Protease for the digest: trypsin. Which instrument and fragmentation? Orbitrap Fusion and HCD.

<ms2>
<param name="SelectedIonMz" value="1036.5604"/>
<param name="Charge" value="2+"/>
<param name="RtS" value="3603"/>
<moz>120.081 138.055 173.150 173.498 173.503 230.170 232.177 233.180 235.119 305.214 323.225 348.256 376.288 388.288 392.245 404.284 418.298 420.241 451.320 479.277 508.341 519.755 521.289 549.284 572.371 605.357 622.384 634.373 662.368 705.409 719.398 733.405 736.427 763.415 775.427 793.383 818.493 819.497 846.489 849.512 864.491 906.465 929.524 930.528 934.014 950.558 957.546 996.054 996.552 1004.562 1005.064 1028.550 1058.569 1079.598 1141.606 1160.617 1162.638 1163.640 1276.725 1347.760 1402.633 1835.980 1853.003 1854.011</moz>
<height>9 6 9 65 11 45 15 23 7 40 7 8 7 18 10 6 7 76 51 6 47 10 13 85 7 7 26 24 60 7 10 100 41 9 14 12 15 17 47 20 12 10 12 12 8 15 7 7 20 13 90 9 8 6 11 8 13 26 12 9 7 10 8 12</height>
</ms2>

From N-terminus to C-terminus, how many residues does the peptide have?
Its length is 13 residues.

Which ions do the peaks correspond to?
451.320 -> y1, 508.341 -> y2, 622.384 -> y3, 736.427 -> y4, 849.512 -> y5, 950.558 -> y6, 1079.598 -> y7, 420.241 -> b1, 549.284 -> b2, 662.368 -> b3, 733.405 -> b4, 846.489 -> b5, 605.357 -> y3-NH3, 719.398 -> y4-NH3, 1162.638 -> y8-CH4SO, 929.524 -> b6-CH4SO, 1058.569 -> b7-CH4SO, 392.245 -> a1, 521.289 -> a2, 634.373 -> a3, 705.409 -> a4, 818.493 -> a5, 1004.562 -> precursor-CH4SO++, 305.214 -> cleaved tag, 930.528 -> b6-CH4SO M+1

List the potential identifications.
1) [TMTpro]-DEIAIM[Oxidation]ETINNGK[TMTpro] | very high, 99%